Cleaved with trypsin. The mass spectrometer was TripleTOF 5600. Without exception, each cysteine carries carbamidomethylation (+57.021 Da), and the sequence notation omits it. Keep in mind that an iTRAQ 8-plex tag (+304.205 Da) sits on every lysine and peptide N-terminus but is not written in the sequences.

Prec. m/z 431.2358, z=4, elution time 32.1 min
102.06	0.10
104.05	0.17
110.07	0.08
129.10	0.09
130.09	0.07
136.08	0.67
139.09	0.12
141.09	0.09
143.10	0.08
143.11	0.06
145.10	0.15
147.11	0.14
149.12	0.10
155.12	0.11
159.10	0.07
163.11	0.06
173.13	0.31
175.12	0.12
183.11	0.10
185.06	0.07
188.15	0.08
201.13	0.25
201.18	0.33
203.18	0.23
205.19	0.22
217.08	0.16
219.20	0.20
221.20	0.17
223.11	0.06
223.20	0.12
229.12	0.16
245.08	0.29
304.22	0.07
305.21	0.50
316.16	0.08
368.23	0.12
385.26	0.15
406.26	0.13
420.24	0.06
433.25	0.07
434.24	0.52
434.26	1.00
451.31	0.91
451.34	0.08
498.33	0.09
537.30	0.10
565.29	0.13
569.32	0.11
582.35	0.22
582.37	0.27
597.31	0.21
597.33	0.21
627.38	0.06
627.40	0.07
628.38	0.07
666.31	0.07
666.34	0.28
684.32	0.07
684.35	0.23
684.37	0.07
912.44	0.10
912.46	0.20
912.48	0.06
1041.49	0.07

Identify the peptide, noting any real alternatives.
EYSLDEVMK, firm, 99%

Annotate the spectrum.
- y1, 451.31
- y2, 582.37
- b1, 434.26
- b2, 597.33
- b3, 684.35
- b5, 912.46
- b6, 1041.49
- b3-H2O, 666.34
- a1, 406.26
- a2, 569.32
- Imm-E, 102.06
- Imm-M, 104.05
- Imm-Y, 136.08

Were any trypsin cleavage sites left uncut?
Missed sites: 0.

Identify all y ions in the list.
y1 and y2.